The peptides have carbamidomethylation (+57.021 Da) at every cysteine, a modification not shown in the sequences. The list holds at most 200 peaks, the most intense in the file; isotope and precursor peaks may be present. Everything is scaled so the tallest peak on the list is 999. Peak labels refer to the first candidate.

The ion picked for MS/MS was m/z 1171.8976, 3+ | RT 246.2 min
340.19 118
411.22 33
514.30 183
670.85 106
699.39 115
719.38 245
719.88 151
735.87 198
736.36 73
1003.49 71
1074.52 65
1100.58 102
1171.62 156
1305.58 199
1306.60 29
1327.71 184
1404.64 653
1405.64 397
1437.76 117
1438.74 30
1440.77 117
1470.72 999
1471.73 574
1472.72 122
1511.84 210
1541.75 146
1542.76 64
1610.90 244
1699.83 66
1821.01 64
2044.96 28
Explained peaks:
340.19 PEL internal
411.22 PELA internal
514.30 y4
735.87 y13^2
1003.49 y8
1074.52 y9
1305.58 b11
1306.60 b11 13C
1404.64 b12
1405.64 b12 13C
1470.72 y13
1471.73 y13 13C
1472.72 y13 13C2
1541.75 y14
1542.76 y14 13C
1699.83 y16
Candidate peptides: {"TSDYHTMVQELVPELASAAPGELASECLPELR": "90%"}
Modified residues: only the fixed ones; Chemical formula: C151H241N39O53S2; Precursor mass error: -2.7 ppm; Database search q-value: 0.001; Stretches of unproven order: T1-L11, P13-A16, S17-A18, P20-L23, S25-L28, P29-R32

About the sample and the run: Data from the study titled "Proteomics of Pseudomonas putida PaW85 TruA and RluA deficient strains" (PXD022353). The biological source of the sample is Pseudomonas putida KT2440. The study asks how loss of the tRNA pseudouridine synthases TruA or RluA changes the proteome of Pseudomonas putida, in relation to an elevated mutation frequency. Wild-type, truA deletion and rluA deletion strains were grown in three independent cultures each to mid-log phase and compared by label-free whole-cell proteomics. Conditions of this sample: strain: PaW85 (KT2440 isogenic); material: whole cells; genotype: truA deletion; medium: M9 glucose + casamino acids; time: mid-log phase. Digestion protease: trypsin. Data acquired on LTQ Orbitrap XL.